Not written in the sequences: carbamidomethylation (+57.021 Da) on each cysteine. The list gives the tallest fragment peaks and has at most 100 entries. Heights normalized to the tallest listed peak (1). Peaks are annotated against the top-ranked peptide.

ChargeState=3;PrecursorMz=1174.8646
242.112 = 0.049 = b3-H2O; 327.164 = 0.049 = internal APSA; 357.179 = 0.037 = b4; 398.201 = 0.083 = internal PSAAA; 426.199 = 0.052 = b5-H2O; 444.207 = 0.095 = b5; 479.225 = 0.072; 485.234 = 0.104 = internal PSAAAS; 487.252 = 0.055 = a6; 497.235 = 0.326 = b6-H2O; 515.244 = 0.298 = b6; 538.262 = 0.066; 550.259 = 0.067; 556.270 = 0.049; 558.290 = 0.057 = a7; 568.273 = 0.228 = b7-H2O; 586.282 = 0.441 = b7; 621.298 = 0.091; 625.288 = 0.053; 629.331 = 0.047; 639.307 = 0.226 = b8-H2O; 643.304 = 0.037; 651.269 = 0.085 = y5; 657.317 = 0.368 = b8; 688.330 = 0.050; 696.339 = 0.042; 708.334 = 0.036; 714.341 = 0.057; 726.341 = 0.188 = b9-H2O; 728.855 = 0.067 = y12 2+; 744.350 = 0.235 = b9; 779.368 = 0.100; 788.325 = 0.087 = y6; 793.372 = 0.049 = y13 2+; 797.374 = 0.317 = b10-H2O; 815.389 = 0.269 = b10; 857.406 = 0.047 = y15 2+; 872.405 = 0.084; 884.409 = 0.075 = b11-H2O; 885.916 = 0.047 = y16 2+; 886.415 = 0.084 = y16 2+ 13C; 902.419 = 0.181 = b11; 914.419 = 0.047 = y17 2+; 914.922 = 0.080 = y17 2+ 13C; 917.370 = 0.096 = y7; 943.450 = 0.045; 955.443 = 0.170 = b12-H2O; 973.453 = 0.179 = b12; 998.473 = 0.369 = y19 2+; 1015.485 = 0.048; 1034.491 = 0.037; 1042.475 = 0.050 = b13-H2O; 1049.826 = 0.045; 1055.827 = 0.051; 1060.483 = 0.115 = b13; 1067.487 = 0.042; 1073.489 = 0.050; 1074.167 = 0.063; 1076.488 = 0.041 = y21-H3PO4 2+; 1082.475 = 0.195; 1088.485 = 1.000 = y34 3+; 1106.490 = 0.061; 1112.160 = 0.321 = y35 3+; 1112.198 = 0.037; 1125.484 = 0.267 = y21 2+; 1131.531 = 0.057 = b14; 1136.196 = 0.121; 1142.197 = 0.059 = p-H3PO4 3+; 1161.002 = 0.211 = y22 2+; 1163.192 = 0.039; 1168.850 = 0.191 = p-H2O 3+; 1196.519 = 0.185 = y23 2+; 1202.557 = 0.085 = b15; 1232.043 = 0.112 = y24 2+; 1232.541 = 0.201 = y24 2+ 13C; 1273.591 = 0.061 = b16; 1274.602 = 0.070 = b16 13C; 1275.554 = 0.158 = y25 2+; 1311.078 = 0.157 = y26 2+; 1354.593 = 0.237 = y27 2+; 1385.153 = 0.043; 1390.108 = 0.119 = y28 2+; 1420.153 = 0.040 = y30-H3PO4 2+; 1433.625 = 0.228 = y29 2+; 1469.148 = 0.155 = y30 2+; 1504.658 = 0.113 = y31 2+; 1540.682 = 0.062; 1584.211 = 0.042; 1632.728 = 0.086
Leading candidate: STAPSAAASASASAAASS(+79.97)PAGGGAEALELLEHCGVCR 90% or STAPSAAASASASAAAS(+79.97)SPAGGGAEALELLEHCGVCR 10%
Modifications: phosphorylation on S18 | Formula: C139H229N44O57PS2 | Bonds covered: 24 of 36 | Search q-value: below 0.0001 | Observed mass: 3521.572 Da

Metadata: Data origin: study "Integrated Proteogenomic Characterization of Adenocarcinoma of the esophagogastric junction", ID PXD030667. The sample material stems from Homo sapiens. Digestion protease: trypsin. Instrument: autoflex.